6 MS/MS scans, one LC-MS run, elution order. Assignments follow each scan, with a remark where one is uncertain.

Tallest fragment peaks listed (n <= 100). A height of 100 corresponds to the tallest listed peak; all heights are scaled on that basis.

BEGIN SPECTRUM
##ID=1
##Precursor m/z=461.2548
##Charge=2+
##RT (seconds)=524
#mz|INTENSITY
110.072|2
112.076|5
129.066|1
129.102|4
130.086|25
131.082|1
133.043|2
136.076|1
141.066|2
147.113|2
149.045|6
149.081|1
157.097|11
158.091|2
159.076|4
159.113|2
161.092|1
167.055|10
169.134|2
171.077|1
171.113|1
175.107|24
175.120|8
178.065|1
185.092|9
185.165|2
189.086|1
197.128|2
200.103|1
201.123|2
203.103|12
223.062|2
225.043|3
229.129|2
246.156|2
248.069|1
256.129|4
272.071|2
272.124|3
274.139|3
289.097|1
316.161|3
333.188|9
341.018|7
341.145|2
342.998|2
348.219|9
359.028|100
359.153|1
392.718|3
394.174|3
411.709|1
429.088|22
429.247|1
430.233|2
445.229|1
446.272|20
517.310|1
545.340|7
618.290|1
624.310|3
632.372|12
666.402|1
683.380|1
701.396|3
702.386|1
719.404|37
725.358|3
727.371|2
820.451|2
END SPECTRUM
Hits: {"TTSSVISAR": 0.99}
What each peak is: 158.091 y1-NH3; 175.107 a2; 175.120 y1; 185.092 b2-H2O; 203.103 b2; 229.129 y2-NH3; 246.156 y2; 256.129 internal-SSV-H2O; 272.124 b3-H2O; 274.139 internal-SSV; 316.161 y3-NH3; 333.188 y3; 359.153 b4-H2O; 429.247 y4-NH3; 446.272 y4; 545.340 y5; 632.372 y6; 701.396 y7-H2O; 719.404 y7; 820.451 y8

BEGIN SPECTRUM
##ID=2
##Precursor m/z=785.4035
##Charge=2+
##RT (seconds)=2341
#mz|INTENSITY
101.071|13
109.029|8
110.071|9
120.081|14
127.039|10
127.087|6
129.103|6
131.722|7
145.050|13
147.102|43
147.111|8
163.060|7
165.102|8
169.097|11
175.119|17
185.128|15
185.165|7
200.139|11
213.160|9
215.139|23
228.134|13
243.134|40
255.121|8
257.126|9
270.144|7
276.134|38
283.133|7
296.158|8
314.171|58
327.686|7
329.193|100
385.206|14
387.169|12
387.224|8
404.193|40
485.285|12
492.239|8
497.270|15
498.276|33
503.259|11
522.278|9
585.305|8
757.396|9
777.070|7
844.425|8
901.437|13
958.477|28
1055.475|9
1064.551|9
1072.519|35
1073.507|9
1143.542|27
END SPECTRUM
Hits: {"LEALANGGSGSQGVPGR": 0.99}
What each peak is: 101.071 imm(Q); 175.119 y1; 185.128 internal-AL; 215.139 a2; 243.134 b2; 296.158 b3-H2O; 314.171 b3; 329.193 y3; 385.206 internal-EALA; 485.285 y5; 757.396 y8; 844.425 y9; 901.437 y10; 958.477 y11; 1055.475 y12-NH3; 1072.519 y12; 1143.542 y13

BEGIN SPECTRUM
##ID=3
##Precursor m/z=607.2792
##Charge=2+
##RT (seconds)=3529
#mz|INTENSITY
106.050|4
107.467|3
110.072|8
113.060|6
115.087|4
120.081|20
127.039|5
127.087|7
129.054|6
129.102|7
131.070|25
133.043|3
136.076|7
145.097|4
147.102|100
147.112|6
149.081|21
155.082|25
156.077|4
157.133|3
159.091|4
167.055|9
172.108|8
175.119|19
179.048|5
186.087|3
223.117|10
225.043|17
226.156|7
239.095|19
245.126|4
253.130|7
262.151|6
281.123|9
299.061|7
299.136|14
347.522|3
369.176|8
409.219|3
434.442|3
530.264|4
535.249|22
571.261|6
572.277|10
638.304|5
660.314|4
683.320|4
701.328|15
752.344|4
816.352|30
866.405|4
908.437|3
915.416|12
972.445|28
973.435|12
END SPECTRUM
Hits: {"SGPGVDEYFSR": 0.99}
What each peak is: 120.081 imm(F); 136.076 imm(Y); 175.119 y1; 245.126 y2-NH3; 262.151 y2; 281.123 b4-H2O; 299.136 b4; 369.176 internal-PGVD; 409.219 y3; 535.249 y9++; 572.277 y4; 683.320 y5-H2O; 701.328 y5; 816.352 y6; 915.416 y7; 972.445 y8

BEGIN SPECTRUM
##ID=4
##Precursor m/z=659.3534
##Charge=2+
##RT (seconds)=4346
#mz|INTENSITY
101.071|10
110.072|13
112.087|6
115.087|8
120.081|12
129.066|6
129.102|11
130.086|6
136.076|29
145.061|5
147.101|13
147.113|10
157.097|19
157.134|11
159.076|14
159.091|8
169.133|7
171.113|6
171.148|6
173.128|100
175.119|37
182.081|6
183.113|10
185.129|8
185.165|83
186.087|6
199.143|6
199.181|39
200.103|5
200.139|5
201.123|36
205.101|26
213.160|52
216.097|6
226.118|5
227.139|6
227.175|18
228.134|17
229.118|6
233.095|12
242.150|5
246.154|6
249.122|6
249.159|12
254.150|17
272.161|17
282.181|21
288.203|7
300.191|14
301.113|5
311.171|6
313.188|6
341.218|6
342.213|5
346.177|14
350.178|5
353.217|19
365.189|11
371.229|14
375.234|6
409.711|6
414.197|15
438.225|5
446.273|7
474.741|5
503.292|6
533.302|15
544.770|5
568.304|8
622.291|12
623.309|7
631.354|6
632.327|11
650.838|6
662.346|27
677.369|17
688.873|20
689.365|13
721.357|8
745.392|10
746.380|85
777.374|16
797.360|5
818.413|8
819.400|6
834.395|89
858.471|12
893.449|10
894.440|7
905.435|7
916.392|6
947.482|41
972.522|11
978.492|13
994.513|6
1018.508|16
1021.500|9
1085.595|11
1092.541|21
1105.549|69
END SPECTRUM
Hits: {"TMLNLNQSIQR": 0.90}
What each peak is: 101.071 imm(Q); 112.087 imm(R-NH3); 175.119 y1; 205.101 a2; 233.095 b2; 346.177 b3; 503.292 y4; 631.354 y5; 650.838 parent-NH3++; 745.392 y6; 858.471 y7; 972.522 y8; 1085.595 y9

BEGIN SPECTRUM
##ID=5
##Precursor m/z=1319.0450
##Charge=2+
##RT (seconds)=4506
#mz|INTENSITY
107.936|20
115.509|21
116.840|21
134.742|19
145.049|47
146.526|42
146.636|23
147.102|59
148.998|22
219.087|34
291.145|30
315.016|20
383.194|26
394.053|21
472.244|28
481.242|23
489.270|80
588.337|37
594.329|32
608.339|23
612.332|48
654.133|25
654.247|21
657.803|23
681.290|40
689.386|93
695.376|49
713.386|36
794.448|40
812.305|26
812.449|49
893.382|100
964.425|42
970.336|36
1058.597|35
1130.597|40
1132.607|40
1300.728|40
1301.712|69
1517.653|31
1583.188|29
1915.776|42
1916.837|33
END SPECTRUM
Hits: {"TGSSQC[Carbamidomethyl]TPC[Carbamidomethyl]AAGFYANAPDSATSC[Carbamidomethyl]R": 0.60, "none of these": 0.40}
What each peak is: 681.290 y6; 893.382 y8; 964.425 y9; 1915.776 y18

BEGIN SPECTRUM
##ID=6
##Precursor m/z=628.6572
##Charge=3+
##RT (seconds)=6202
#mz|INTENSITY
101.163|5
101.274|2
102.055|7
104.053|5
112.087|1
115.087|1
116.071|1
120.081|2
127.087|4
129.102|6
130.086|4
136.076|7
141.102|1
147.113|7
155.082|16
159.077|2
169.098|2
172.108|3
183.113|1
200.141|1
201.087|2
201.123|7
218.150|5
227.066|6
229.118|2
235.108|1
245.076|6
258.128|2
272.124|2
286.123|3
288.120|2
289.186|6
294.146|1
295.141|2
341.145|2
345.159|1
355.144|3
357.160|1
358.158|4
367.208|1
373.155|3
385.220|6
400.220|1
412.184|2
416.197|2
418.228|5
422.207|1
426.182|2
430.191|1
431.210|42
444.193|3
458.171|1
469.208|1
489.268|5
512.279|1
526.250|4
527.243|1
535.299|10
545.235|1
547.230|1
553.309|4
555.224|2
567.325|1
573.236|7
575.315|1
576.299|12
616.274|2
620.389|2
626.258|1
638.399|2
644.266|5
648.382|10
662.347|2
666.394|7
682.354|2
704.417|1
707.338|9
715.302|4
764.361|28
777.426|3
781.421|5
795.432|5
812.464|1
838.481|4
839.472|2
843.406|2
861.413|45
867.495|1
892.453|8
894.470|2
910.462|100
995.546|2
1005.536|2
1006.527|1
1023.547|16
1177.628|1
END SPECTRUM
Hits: {"EVRPALEDLPGMSAEAAK": 0.99}
What each peak is: 102.055 a1; 104.053 imm(M); 112.087 imm(R-NH3); 127.087 internal-PG-CO; 129.102 y1-H2O; 130.086 y1-NH3; 141.102 internal-PA-CO; 147.113 y1; 155.082 internal-PG; 159.077 internal-SA; 169.098 internal-PA; 200.141 y2-H2O; 201.087 internal-AE; 201.123 a2; 218.150 y2; 227.066 internal-ED-H2O; 229.118 b2; 245.076 internal-ED; 272.124 internal-AEA; 286.123 internal-PGM; 288.120 internal-SAE; 289.186 y3; 358.158 internal-LED; 367.208 b3-H2O; 373.155 internal-PGMS; 385.220 b3; 400.220 y4-H2O; 418.228 y4; 422.207 y9-H2O++; 431.210 y9++; 444.193 internal-PGMSA; 489.268 y5; 512.279 b9++; 526.250 internal-PALED; 535.299 b5-H2O; 553.309 b5; 573.236 internal-PGMSAE; 576.299 y6; 638.399 a6; 648.382 b6-H2O; 666.394 b6; 707.338 y7; 764.361 y8; 777.426 b7-H2O; 795.432 b7; 843.406 y9-H2O; 861.413 y9; 892.453 b8-H2O; 910.462 b8; 995.546 a9; 1005.536 b9-H2O; 1006.527 b9-NH3; 1023.547 b9; 1177.628 b11

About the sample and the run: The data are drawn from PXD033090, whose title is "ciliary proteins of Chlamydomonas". The material is from Chlamydomonas reinhardtii. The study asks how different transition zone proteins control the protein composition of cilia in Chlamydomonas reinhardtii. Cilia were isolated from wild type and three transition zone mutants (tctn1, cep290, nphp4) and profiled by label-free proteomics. Cilia isolated by pH shock deciliation and sucrose gradient; RIPA lysis, acetone precipitation, reduction/alkylation, trypsin digestion in SDC; nano-LC C18 (EASY-nLC1200) on Q Exactive HF-X, DDA top 20 HCD; label-free quantification. Experimental condition: strain: 21gr (CC-1690, mt+); genotype: wild type; material: cilia. Proteins were cut into peptides with trypsin. Acquired with HCD fragmentation.